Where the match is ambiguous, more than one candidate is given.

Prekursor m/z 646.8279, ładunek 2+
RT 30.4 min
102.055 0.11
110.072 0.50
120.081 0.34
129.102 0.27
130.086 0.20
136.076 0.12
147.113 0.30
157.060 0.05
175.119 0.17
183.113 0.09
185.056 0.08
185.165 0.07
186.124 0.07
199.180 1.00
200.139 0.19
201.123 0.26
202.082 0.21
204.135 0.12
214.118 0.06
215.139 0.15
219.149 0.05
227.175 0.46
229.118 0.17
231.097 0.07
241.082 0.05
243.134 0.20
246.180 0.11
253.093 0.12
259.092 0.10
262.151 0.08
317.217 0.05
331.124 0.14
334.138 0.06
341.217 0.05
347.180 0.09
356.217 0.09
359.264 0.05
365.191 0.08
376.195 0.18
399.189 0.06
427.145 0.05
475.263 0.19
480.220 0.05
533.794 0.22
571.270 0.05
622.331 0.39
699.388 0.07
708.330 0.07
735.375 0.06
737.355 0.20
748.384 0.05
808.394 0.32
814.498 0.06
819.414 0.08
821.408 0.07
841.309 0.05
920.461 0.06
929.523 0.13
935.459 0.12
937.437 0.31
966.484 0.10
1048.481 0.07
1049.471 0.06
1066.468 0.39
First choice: LLEEADFVNSR
Estimated probability: 0.99
Modifications: none
Elemental formula: C56H89N15O20
Theoretical neutral mass: 1291.6408 Da
Precursor error: +0.3 ppm
Explained intensity: 53%
Measured neutral mass: 1291.641 Da
Residues the ladder does not order: none
Fragment assignments: 175.12 = y1 | 262.15 = y2 | 376.20 = y3 | 475.26 = y4 | 622.33 = y5 | 737.36 = y6 | 808.39 = y7 | 937.44 = y8 | 1066.47 = y9 | 227.18 = b2 | 356.22 = b3 | 1048.48 = y9-H2O | 199.18 = a2 | 186.12 = int. VN-CO | 202.08 = int. NS | 214.12 = int. VN | 215.14 = int. LE-CO | 231.10 = int. EE-CO | 241.08 = int. EE-H2O | 243.13 = int. LE | 259.09 = int. EE | 334.14 = int. ADF | 102.06 = imm(E) | 120.08 = imm(F)

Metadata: Organism(s): Salmonella enterica subsp. enterica serovar Cerro. Streptavidin bead pull-down with biotinylated DNA probes, SDS-PAGE, in-gel trypsin digestion, Strata X desalting, nano-LC C18 (44 min gradient), Q Exactive HCD MS/MS, Mascot search. Sample details: strain: Cerro 87; material: cell lysate pull-down; medium: LB; treatment: PT-modified DNA probe B12 pull-down. Proteolysis was carried out with trypsin. Instrument | Q Exactive.